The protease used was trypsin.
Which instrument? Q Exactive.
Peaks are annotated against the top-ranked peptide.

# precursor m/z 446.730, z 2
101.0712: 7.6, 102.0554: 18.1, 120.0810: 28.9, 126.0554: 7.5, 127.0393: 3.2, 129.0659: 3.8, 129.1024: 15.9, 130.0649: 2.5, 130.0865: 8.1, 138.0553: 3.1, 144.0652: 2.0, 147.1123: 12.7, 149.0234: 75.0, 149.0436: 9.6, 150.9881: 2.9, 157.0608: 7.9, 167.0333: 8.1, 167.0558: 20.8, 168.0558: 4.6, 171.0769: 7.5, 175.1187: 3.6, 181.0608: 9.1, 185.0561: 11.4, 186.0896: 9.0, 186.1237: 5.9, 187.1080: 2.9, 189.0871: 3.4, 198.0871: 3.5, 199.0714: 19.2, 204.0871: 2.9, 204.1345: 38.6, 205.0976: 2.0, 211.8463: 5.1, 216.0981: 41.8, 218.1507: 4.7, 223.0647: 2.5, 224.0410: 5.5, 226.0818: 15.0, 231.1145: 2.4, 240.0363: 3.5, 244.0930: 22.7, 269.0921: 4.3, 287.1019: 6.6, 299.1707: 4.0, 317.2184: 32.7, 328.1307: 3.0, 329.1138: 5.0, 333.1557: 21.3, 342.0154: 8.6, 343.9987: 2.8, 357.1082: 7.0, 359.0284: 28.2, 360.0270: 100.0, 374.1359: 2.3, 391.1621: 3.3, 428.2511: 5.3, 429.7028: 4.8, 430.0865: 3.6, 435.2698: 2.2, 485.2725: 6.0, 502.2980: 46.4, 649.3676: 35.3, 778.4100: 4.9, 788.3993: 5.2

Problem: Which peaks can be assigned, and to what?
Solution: 101.0712: imm Q, 102.0554: imm E, 120.0810: imm F, 129.1024: y1-H2O, 130.0865: y1-NH3, 147.1123: y1, 186.1237: y2-H2O, 187.1080: y2-NH3, 204.1345: y2, 216.0981: a2, 226.0818: b2-H2O, 244.0930: b2, 299.1707: int. GQL, 317.2184: y3, 333.1557: int. FGQ, 374.1359: b3-NH3, 391.1621: b3, 428.2511: y4-NH3, 485.2725: y5-NH3, 502.2980: y5, 649.3676: y6, 778.4100: y7

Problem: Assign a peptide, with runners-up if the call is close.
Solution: NEFGQLGK
Chance of being right: 0.99